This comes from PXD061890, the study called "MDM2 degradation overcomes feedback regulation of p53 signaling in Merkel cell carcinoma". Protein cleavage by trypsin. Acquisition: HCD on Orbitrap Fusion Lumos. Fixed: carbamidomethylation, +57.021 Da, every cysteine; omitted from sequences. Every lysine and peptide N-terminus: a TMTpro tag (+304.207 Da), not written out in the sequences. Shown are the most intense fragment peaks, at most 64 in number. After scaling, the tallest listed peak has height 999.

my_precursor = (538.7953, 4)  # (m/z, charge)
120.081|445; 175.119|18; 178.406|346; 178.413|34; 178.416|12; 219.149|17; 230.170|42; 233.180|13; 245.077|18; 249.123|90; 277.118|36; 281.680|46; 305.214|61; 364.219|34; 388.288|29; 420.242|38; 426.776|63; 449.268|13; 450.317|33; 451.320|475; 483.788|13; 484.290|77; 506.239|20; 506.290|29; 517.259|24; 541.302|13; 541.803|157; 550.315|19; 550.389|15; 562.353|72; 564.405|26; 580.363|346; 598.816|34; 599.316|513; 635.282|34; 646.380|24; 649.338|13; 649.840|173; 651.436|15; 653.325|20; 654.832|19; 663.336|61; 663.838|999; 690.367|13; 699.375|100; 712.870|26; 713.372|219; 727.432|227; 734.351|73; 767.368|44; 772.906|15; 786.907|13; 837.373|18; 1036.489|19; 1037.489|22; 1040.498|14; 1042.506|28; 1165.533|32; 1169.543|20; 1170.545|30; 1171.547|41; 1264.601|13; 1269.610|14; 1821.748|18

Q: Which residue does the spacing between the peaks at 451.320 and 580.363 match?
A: That is a gap of 129.043, so it matches glutamate (E) (residue mass 129.043).

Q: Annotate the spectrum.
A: y_1+ at 451.32; y_2+ at 580.36; y_3+ at 727.43; y_3++ at 364.22; b_1+ at 420.24; b_2++ at 426.78; b_3++ at 484.29; b_4++ at 541.80; b_5++ at 599.32; b_6++ at 663.84; b_7++ at 713.37; b_8++ at 786.91; y_2-H2O+ at 562.35; y_2-H2O++ at 281.68; b_6-H2O++ at 654.83; internal-DE at 245.08; internal-FE-CO at 249.12; internal-FE at 277.12; F immonium at 120.08; tag ion at 305.21

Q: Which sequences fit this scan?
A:
- DKDDDEVFEK: 0.99